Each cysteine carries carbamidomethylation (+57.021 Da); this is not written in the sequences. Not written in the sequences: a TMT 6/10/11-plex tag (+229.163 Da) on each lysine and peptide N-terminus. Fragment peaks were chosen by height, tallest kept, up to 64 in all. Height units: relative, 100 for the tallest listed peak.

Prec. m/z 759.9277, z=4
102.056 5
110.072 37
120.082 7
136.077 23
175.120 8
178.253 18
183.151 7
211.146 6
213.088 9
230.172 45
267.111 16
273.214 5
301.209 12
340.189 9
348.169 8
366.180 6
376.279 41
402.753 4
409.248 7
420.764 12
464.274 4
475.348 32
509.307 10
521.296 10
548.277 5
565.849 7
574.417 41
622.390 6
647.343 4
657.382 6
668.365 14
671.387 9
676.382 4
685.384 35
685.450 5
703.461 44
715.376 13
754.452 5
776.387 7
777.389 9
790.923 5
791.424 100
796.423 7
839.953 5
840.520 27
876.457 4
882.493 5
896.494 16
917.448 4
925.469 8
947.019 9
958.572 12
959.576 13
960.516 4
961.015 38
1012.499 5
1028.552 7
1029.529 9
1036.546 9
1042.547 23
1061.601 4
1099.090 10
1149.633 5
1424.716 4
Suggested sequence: AYGFQESKPDPIEYIHEVVK 0.99
PTMs: only the fixed ones; Chemical formula: C133[13C]12H221N28[15N]3O39; Monoisotopic mass: 3035.6577 Da; Cleavages seen: 18 of 19; Protein match: Pyrimidine-nucleoside phosphorylase (Dhaf_3447, B8FPN3); Location: 411-430; Species: Desulfitobacterium hafniense; Residues the ladder does not order: P9-D10
Explained peaks: 376.279 y(1) | 475.348 y(2) | 574.417 y(3) | 703.461 y(4) | 840.520 y(5) | 420.764 y(5)^2 | 301.209 b(1) | 464.274 b(2) | 521.296 b(3) | 668.365 b(4) | 796.423 b(5) | 925.469 b(6) | 1012.499 b(7) | 685.384 b(8)^2 | 791.424 b(10)^2 | 839.953 b(11)^2 | 896.494 b(12)^2 | 961.015 b(13)^2 | 1042.547 b(14)^2 | 1099.090 b(15)^2 | 685.450 y(4)-H2O | 671.387 y(9)-NH3^2 | 676.382 b(8)-H2O^2 | 273.214 a(1) | 183.151 internal PI-CO | 211.146 internal PI | 213.088 internal PD | 267.111 internal HE | 340.189 internal PIE | 348.169 internal HEV-H2O | 366.180 internal HEV | 657.382 internal SKPD | 102.056 Imm-E | 110.072 Imm-H | 120.082 Imm-F | 136.077 Imm-Y | 230.172 whole tag

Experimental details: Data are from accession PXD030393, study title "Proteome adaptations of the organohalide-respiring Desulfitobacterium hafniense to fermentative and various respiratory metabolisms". The sample was taken from Desulfitobacterium hafniense DCB-2. Conditions of this sample: strain: DCB-2; material: cells; extract: OFF-Gel peptide fraction; fraction: 02. Proteolysis was carried out with trypsin. Run on Orbitrap Fusion Lumos, fragmented with HCD.